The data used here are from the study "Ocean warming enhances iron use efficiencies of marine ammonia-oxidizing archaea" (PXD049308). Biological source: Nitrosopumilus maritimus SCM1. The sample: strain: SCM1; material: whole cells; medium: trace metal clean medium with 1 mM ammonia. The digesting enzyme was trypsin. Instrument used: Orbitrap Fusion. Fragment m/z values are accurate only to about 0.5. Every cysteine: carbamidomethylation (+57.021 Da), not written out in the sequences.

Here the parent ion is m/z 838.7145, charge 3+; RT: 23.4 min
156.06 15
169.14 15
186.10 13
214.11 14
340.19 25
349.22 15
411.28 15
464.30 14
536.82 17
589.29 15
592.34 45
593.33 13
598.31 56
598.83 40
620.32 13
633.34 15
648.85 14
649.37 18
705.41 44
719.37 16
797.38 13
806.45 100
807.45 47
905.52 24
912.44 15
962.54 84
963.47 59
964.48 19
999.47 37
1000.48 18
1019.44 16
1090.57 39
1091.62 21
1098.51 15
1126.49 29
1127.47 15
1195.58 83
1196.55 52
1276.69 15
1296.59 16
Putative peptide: LGSSDSGDDEYLGGAQGVTIQDSSR (prob. 0.99)
PTMs: none; Formula: C101H160N30O45; Theoretical neutral mass: 2513.1154 Da; Mass error: +2.5 ppm; Matched intensity: 49%; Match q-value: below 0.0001; Protein match: Fibronectin type III domain protein (Nmar_1047, A9A3L1); Position in protein: 130-154; Precursor neutral mass: 2513.122 Da
Interpreted peaks:
- 806.45: y7
- 962.54: y9
- 807.45: y7 iso1
- 592.34: y5
- 705.41: y6
- 1090.57: y10
- 1126.49: b11
- 905.52: y8
- 1091.62: y10 iso1
- 719.37: b8
- 1296.59: b13
- 349.22: y3
- 1127.47: b11 iso1
- 1098.51: a11
- 648.85: b13^2+
- 464.30: y4
- 593.33: y5 iso1
- 620.32: b12^2+